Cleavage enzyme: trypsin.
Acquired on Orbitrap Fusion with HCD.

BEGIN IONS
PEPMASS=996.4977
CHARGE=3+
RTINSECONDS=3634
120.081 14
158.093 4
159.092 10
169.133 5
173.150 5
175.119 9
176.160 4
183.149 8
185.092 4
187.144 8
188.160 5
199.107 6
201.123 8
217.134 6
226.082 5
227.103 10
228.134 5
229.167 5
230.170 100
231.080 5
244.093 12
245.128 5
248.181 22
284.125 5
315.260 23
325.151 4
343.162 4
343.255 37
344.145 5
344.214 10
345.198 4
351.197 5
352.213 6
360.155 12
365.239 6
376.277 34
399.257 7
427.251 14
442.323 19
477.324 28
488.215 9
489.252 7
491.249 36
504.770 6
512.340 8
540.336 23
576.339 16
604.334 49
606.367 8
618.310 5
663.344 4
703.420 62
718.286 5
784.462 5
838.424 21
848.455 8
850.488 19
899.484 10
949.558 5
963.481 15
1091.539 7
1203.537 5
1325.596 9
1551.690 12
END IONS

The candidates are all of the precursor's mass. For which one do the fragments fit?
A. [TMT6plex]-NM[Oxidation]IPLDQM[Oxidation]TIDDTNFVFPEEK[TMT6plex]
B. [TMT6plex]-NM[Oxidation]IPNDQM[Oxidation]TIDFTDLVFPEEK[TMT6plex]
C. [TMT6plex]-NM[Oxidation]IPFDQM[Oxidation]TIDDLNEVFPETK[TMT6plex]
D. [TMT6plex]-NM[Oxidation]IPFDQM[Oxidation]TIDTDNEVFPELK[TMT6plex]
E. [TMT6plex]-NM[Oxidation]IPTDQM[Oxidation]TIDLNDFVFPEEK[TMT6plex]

Selected: C, [TMT6plex]-NM[Oxidation]IPFDQM[Oxidation]TIDDLNEVFPETK[TMT6plex]. Ion types: b and y; matched: 4 for A, 4 for B, 13 for C, 7 for D and 4 for E.

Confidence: near certain, 99%
Fragment ions: 120.081: F immonium | 230.170: cleaved tag | 343.162: internal DLN | 344.145: internal IDD | 344.214: b1 | 352.213: y4(2+) | 360.155: internal PFD | 376.277: y1 | 427.251: b2-CH4SO | 477.324: y2 | 488.215: internal PFDQ | 491.249: b2 | 540.336: b3-CH4SO | 576.339: a3 | 604.334: b3 | 606.367: y3 | 703.420: y4 | 784.462: b5-CH4SO | 848.455: b5 | 850.488: y5 | 899.484: b6-CH4SO | 949.558: y6 | 963.481: b6 | 1091.539: b7